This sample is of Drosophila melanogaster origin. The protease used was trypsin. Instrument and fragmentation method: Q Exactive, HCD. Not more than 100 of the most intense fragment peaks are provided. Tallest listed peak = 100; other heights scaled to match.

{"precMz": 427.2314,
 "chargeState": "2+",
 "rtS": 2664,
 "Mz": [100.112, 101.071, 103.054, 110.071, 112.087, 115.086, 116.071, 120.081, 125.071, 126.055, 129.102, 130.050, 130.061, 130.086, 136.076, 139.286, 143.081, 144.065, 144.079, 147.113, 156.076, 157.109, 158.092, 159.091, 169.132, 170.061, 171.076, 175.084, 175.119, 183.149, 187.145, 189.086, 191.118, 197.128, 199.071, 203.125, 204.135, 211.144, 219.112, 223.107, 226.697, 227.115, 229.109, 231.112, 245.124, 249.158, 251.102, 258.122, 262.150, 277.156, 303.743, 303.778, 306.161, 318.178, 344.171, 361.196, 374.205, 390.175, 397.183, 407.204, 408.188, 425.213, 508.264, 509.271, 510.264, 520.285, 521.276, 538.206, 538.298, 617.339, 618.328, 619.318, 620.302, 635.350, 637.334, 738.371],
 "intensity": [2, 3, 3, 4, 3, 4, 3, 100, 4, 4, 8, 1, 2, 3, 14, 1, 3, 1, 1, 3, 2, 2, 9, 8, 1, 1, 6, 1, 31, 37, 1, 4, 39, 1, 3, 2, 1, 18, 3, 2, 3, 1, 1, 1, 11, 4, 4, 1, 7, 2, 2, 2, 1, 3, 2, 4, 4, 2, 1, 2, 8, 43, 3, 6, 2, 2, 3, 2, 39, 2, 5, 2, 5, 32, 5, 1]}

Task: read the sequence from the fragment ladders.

Precursor m/z = 427.2314, charge = 2+, neutral mass = 852.448 Da.

y-ion series, C-terminus onward, starting at 19.018 (water plus a proton):
y1 175.119: +156.101 = R
y2 262.150: +87.031 = S
y3 425.213: +163.063 = Y
y4 538.298: +113.085 = L/I
y5 635.350: +97.052 = P
From the end of the y ladder to the whole peptide (MH+): 218.11 = a mass that would fit A + F

What the steps support is <gap 218.11>PLYSR; they leave the rest open. Each L may be isoleucine.

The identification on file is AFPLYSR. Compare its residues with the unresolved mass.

Gap 218.11 -> AF (218.106)
Whole peptide: calculated 852.449 Da, measured 852.448.

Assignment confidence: very strong
Annotated peaks:
ion	m/z
Imm-F	120.08
y3	425.21
a2	191.12
y4	538.30
int. PL-28	183.15
y5	635.35
y1	175.12
int. PL	211.14
Imm-Y	136.08
y2-17	245.12
y1-17	158.09
y3-17	408.19
y2	262.15
y5-17	618.33
int. YS	251.10
int. PLY	374.21
int. LY-28	249.16
y5^2	318.18
Imm-R-17	112.09
y4-17	521.28
b2	219.11
int. YS-28	223.11
y3-18	407.20
y4-18	520.29
y5-18	617.34
int. LY	277.16
y1-18	157.11